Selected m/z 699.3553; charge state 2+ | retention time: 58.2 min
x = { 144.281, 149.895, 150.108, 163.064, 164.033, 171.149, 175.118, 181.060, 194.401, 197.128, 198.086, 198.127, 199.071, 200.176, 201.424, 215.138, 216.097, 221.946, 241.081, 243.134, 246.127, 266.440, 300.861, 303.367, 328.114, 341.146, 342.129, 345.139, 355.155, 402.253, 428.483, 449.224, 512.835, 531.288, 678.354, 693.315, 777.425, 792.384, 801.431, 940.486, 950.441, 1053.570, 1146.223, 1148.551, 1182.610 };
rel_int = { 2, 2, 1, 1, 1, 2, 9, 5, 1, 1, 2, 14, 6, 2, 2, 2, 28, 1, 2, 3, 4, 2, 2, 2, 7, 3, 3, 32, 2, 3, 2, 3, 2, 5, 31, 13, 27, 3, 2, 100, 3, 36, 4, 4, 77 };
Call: SQEIYVFNIER
Conf.: near certain
Modifications: none
Calculated mass: 1396.6987 Da
Intensity explained: 79%
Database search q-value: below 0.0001
Protein match: Serine protease 2 (SP2, V5UMR3)
Protein positions: 104-114
Species: Schistosoma mansoni
Annotation: 175.118 [y1+], 198.086 [b2-H2O+], 199.071 [b2-NH3+], 215.138 [int. EI-CO], 216.097 [b2+], 243.134 [int. EI], 328.114 [b3-NH3+], 345.139 [b3+], 531.288 [y4+], 678.354 [y5+], 777.425 [y6+], 940.486 [y7+], 1053.570 [y8+], 1182.610 [y9+]

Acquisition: The sample was obtained from Schistosoma mansoni. Conditions of this sample: material: esophageal fragment of adult worm; time: adult, 45 days after mouse infection. The protease here was trypsin. Spectra were acquired on Q Exactive HF.